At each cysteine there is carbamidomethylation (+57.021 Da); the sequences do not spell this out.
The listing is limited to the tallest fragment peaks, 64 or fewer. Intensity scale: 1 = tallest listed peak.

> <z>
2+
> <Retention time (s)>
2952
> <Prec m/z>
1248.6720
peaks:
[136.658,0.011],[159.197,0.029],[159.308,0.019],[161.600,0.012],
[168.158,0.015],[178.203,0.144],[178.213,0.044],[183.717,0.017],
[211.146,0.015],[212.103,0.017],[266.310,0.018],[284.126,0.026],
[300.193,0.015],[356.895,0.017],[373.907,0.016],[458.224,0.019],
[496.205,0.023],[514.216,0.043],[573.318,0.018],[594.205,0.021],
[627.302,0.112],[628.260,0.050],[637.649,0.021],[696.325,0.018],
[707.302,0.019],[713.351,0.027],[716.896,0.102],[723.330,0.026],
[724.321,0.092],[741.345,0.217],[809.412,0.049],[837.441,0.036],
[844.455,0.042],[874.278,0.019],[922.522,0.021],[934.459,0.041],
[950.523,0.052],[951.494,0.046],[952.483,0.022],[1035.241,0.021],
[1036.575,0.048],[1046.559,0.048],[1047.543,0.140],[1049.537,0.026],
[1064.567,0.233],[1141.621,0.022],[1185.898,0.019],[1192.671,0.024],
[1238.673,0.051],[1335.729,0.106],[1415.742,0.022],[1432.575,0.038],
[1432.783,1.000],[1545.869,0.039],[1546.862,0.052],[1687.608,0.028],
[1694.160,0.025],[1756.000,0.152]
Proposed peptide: NPN(deam)ATELPLLPPPPSLPTIGAETR - 0.85
Mods: deamidation on N3
Formula: C112H182N28O36
Calculated mass: 2495.3272 Da
Explained intensity: 74%
Bond coverage: 9 of 23
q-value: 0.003
Taxon: Homo sapiens
Neutral mass: 2495.329 Da
Labelled peaks: 1432.783 y14, 1064.567 b10, 741.345 b7, 1756.000 y17, 1047.543 b10-NH3, 627.302 int(PN(deam)ATEL), 1335.729 y13, 716.896 y14 2+, 724.321 b7-NH3, 1546.862 y15 iso1, 1238.673 y12, 628.260 b6, 1046.559 b10-H2O, 1036.575 a10, 514.216 int(PN(deam)ATE), 844.455 y8, 934.459 b9-NH3, 1545.869 y15, 713.351 a7, 284.126 int(PN(deam)A), 723.330 b7-H2O, 1141.621 y11, 212.103 b2, 211.146 int(LP)

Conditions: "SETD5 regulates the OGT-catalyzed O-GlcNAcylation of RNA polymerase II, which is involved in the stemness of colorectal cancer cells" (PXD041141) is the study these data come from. The sample is from Homo sapiens. Experimental condition: material: cells; genotype: overexpression of Flag-tagged SETD5 and OGT; treatment: Thiamet-G (OGA inhibitor); extract: anti-FLAG immunoprecipitation, SETD5 gel band in-gel tryptic digest. Protein cleavage by trypsin. Instrument: Orbitrap Fusion Lumos, HCD.